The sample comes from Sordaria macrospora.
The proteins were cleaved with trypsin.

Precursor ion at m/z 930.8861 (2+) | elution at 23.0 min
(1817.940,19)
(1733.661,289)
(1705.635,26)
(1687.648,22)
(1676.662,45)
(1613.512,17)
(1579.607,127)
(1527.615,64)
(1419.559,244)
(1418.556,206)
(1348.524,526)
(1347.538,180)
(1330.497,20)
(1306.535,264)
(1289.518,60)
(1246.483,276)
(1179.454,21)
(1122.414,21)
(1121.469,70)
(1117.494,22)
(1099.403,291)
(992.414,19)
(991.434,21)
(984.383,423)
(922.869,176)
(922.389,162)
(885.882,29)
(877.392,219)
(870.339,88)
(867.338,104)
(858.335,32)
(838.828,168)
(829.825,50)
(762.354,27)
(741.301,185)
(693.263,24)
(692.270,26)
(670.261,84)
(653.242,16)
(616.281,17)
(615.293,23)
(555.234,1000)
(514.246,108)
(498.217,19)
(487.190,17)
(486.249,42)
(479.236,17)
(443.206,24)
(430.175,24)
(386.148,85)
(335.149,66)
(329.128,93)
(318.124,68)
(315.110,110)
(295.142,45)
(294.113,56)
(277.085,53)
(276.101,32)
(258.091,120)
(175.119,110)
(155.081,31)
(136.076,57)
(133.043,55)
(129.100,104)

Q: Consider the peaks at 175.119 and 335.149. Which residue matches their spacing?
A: Peak-to-peak difference 160.030; matches cysteine (C) with carbamidomethylation, residue mass 160.031.

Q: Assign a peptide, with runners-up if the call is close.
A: KGPC[Carbamidomethyl]ATFDNEADGYC[Carbamidomethyl]R (confidence 0.99)

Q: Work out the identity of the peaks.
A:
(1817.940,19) ?
(1733.661,289) ?
(1705.635,26) ?
(1687.648,22) ?
(1676.662,45) ?
(1613.512,17) ?
(1579.607,127) ?
(1527.615,64) ?
(1419.559,244) y12 iso1
(1418.556,206) y12
(1348.524,526) ?
(1347.538,180) y11
(1330.497,20) y11-NH3
(1306.535,264) b12
(1289.518,60) b12-NH3
(1246.483,276) y10
(1179.454,21) ?
(1122.414,21) ?
(1121.469,70) ?
(1117.494,22) ?
(1099.403,291) y9
(992.414,19) ?
(991.434,21) b9
(984.383,423) y8
(922.869,176) ?
(922.389,162) precursor-NH3^2
(885.882,29) ?
(877.392,219) b8
(870.339,88) y7
(867.338,104) ?
(858.335,32) y15-NH3^2
(838.828,168) ?
(829.825,50) y14-NH3^2
(762.354,27) b7
(741.301,185) y6
(693.263,24) ?
(692.270,26) int PC[Carbamidomethyl]ATFD
(670.261,84) y5
(653.242,16) y5-NH3
(616.281,17) ?
(615.293,23) b6
(555.234,1000) y4
(514.246,108) b5
(498.217,19) y3
(487.190,17) ?
(486.249,42) a5
(479.236,17) ?
(443.206,24) b4
(430.175,24) int PC[Carbamidomethyl]AT
(386.148,85) int GPC[Carbamidomethyl]A
(335.149,66) y2
(329.128,93) int PC[Carbamidomethyl]A
(318.124,68) y2-NH3
(315.110,110) int GPC[Carbamidomethyl]
(295.142,45) ?
(294.113,56) ?
(277.085,53) ?
(276.101,32) ?
(258.091,120) int PC[Carbamidomethyl]
(175.119,110) y1
(155.081,31) int GP
(136.076,57) Y immonium
(133.043,55) C(cam) immonium
(129.100,104) ?